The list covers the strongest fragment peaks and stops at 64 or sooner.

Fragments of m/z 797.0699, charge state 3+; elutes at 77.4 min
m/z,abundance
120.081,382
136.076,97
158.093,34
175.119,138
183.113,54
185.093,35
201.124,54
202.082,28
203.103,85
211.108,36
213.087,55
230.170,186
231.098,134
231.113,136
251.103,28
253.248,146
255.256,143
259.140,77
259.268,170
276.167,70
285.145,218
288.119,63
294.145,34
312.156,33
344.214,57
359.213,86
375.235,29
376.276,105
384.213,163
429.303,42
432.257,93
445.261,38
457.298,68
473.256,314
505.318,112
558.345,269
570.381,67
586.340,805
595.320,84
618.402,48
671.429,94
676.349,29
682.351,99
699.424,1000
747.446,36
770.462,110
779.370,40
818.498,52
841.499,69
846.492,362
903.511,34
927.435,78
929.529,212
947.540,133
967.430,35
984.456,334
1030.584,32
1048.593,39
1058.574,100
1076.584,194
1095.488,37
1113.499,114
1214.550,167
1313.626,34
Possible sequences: {"(tmt)-ENLLFTEVTEGMNSYGVTR": "99%"}
Calculated monoisotopic mass: 2388.1834 Da; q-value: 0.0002; Measured neutral mass: 2388.188 Da; Residues whose order the peaks leave open: M12-N13
Peak labels:
  120.081 immonium F
  136.076 immonium Y
  158.093 y1-NH3
  175.119 y1
  183.113 VT-H2O internal
  201.124 VT internal
  202.082 NS internal
  203.103 TE-CO internal
  213.087 TE-H2O internal
  230.170 cleaved tag
  231.098 TE internal
  251.103 SY internal
  259.140 y2-NH3
  276.167 y2
  288.119 TEG internal
  359.213 b1
  375.235 y3
  432.257 y4
  445.261 a2
  473.256 b2
  558.345 a3
  586.340 b3
  595.320 y5
  671.429 a4
  682.351 y6
  699.424 b4
  779.370 y7-NH3
  818.498 a5
  846.492 b5
  927.435 y8
  929.529 b6-H2O
  947.540 b6
  967.430 y9-NH3
  984.456 y9
  1048.593 a7
  1058.574 b7-H2O
  1076.584 b7
  1095.488 y10-H2O
  1113.499 y10
  1214.550 y11
  1313.626 y12

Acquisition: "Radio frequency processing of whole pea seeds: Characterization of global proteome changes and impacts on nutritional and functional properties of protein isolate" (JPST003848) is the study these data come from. Source organism: Lathyrus oleraceus subsp. oleraceus. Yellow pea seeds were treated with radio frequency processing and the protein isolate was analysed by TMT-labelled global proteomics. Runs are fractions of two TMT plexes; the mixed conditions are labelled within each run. Experimental condition: material: seed protein isolate. The sample was digested using trypsin. Spectra were acquired on Q Exactive.